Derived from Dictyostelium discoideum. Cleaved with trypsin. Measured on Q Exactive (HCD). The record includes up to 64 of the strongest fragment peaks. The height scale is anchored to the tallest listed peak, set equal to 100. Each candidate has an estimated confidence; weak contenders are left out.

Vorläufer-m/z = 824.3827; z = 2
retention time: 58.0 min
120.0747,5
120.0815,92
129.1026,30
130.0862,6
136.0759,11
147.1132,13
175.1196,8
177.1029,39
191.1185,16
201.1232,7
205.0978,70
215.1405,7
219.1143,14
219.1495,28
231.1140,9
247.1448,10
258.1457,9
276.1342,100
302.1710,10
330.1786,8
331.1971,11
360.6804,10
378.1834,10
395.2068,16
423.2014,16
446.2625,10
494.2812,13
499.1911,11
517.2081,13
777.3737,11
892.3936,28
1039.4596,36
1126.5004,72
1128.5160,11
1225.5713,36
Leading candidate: GFAFVSFDSEDAVEK
Est. probability: 99%
Elemental formula: C75H106N16O26
Precursor mass error: +2.7 ppm
Share of listed intensity explained: 82%
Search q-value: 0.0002
From protein: RNA-binding region RNP-1 domain-containing protein (DDB_G0275459, Q75K16)
Organism: Dictyostelium discoideum
Measured neutral mass: 1646.751 Da
Order not shown by the fragments: G1-F2, S9-D11, A12-E14
Annotated peaks:
120.08 → imm F
129.10 → y1-H2O
130.09 → y1-NH3
147.11 → y1
177.10 → a2
191.12 → int. FA-CO
205.10 → b2
219.11 → int. FA
219.15 → int. FV-CO
247.14 → int. FV
258.15 → y2-H2O
276.13 → b3
395.21 → a4
423.20 → b4
446.26 → y4
777.37 → y7
892.39 → y8
1039.46 → y9
1126.50 → y10
1225.57 → y11